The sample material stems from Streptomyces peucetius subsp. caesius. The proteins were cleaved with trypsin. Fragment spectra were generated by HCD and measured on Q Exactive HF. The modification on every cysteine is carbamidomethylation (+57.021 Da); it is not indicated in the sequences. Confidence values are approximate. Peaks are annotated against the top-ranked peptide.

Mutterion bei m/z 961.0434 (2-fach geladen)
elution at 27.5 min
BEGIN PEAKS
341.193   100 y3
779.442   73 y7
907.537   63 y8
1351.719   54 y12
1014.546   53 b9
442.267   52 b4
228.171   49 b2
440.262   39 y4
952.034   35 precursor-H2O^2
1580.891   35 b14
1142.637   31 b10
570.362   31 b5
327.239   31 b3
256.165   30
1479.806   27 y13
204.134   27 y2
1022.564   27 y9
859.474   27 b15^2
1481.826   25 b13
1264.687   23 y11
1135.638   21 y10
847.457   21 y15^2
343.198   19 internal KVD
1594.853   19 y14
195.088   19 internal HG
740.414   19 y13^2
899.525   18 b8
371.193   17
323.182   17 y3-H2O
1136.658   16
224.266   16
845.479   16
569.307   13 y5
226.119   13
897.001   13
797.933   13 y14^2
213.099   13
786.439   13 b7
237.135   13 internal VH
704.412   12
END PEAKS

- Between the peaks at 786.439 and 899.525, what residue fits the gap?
  Peak-to-peak difference 113.086; matches leucine or isoleucine (L/I), residue mass 113.084.

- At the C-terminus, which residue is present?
  K = lysine.

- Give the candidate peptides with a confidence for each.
  1. VKVDKSELDKPLEVHGK 0.99

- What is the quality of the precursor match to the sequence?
  A theoretical m/z of 961.0413 puts the error at +2.2 ppm.

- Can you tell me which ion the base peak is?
  m/z 341.193 is due to y3, that is, the last 3 residues (HGK), charge 1+.

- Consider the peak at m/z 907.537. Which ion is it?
  It is y8 at m/z 907.537: the last 8 residues (KPLEVHGK), charge 1+.